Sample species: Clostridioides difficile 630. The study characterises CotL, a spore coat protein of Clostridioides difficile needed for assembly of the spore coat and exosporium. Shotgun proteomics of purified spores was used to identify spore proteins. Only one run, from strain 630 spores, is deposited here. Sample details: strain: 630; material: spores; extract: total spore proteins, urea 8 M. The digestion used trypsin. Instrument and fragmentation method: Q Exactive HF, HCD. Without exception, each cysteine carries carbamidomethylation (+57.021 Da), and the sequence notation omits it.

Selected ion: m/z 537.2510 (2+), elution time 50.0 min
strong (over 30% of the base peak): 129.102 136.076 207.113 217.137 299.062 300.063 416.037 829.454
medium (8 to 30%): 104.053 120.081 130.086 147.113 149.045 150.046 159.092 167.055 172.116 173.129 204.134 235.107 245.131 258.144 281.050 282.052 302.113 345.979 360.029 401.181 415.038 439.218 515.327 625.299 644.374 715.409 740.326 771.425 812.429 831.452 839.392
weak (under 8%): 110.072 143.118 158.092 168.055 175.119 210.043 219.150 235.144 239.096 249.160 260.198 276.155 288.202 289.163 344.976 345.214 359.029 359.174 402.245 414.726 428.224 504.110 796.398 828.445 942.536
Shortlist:
1. AYVDWYEK	secure
PTMs: none
Calculated mass: 1072.4866 Da
Share of listed intensity explained: 37%
Backbone bonds with an ion: 6 of 7
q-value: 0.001
Species: Clostridioides difficile
Precursor neutral mass: 1072.487 Da
Peptide ends: one end was not made by the enzyme
Peaks accounted for: 129.10 is y1-H2O, 130.09 is y1-NH3, 136.08 is Imm-Y, 147.11 is y1, 159.09 is Imm-W, 207.11 is a2, 235.11 is b2, 258.14 is y2-H2O, 276.16 is y2, 401.18 is int VDW, 439.22 is y3, 625.30 is y4, 740.33 is y5, 839.39 is y6